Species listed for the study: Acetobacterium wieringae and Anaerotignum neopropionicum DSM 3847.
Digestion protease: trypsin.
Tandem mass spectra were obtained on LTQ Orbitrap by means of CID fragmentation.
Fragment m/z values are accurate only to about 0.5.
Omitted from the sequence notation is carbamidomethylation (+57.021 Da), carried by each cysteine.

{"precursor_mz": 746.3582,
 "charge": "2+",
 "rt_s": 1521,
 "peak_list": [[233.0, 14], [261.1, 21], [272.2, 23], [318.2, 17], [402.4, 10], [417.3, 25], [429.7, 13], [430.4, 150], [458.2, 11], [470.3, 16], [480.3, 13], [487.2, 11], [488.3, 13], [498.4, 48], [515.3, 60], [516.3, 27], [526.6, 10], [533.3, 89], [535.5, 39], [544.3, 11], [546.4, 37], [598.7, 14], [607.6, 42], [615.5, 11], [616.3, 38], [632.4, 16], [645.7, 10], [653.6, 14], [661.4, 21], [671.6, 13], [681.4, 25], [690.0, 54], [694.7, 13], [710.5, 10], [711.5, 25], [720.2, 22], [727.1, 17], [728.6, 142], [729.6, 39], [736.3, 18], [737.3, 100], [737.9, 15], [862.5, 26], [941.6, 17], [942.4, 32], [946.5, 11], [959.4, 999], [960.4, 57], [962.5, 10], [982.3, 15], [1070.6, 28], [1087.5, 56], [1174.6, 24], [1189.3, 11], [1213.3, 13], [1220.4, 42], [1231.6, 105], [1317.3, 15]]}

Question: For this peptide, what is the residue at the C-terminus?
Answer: Arginine, symbol R.

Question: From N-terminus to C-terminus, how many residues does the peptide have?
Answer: 13 amino acid residues.

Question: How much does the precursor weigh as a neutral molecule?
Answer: In daltons, 1490.702, from (m/z − 1.00728) × 2.

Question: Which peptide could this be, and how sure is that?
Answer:
- LFGSQPNSDELER	firm, 99%

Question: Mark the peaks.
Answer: 959.4: y8; 1231.6: y11; 737.3: parent-H2O 2+; 533.3: b5; 515.3: b5-H2O; 960.4: y8 isotope; 1087.5: y9; 690.0: y12 2+; 535.5: y9-H2O 2+; 616.3: y11 2+; 546.4: y4; 1070.6: y9-NH3; 862.5: y7; 417.3: y3; 1174.6: y10; 661.4: y5; 261.1: b2; 946.5: b9

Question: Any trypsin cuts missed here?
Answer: None.

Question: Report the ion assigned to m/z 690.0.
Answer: You are looking at y12 2+ at m/z 690.0, which corresponds to the last 12 residues (FGSQPNSDELER), charge 2+.

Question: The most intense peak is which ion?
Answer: At m/z 959.4 the ion is y8, which denotes the last 8 residues (PNSDELER), charge 1+.

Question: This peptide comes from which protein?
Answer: Citrate synthase (FXB42_05570, A0A5D0WTP2, Acetobacterium wieringae), residues 105 to 117; it is shared, with other genes numbering 1.